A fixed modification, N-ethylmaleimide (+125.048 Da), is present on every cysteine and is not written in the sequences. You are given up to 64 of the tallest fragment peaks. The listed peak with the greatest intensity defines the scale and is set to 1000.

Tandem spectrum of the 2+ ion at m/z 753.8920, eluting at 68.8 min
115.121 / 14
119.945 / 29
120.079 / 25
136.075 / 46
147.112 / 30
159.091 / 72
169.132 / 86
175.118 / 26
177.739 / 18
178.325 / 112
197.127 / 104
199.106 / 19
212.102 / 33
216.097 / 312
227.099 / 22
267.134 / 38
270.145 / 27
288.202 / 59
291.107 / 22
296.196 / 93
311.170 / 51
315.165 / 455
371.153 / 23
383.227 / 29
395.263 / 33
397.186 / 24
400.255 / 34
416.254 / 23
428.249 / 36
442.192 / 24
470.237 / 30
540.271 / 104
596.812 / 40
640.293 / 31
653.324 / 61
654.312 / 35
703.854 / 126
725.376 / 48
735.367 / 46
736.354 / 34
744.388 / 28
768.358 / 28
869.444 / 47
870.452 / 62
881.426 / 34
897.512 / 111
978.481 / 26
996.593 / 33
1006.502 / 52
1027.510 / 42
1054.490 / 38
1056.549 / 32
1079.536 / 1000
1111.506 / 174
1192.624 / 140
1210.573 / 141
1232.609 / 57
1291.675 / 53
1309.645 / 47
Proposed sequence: TNVLPTLDSYDIR
Probability: 99%
Modified residues: none | Chemical formula: C66H107N17O23 | Precursor error: -2.1 ppm | Explained intensity: 53% | Bonds covered: 8 of 12 | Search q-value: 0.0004 | Order taken from the database: T1-N2, P5-T6, S9-D11
Peak identities: 175.118: y1 +R, 288.202: y2 +I, 653.324: y5 +SYD, 768.358: y6 +D, 881.426: y7 +L, 1079.536: y9 +PT, 540.271: y9++, 1192.624: y10 +L, 596.812: y10++, 1291.675: y11 +V, 216.097: b2 +TN, 315.165: b3 +V, 428.249: b4 +L, 400.255: a4, 199.106: internal-PT, 136.075: Y immonium
Probably co-isolated: VPVVGFNSEMDALK, 2+, precursor 753.39. Ions: 147.112: y1, 197.127: b2, 296.196: b3, 395.263: b4, 1054.490: y9, 1111.506: y10, 1210.573: y11, 1309.645: y12

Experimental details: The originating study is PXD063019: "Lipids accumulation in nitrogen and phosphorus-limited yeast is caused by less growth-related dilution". Organisms in this study: Yarrowia lipolytica and Rhodotorula toruloides. Sample conditions: strain: IFO0880; material: cells; method: label-free data-dependent acquisition, Orbitrap Fusion Lumos. Cleavage enzyme: trypsin. Method used for fragmentation: HCD.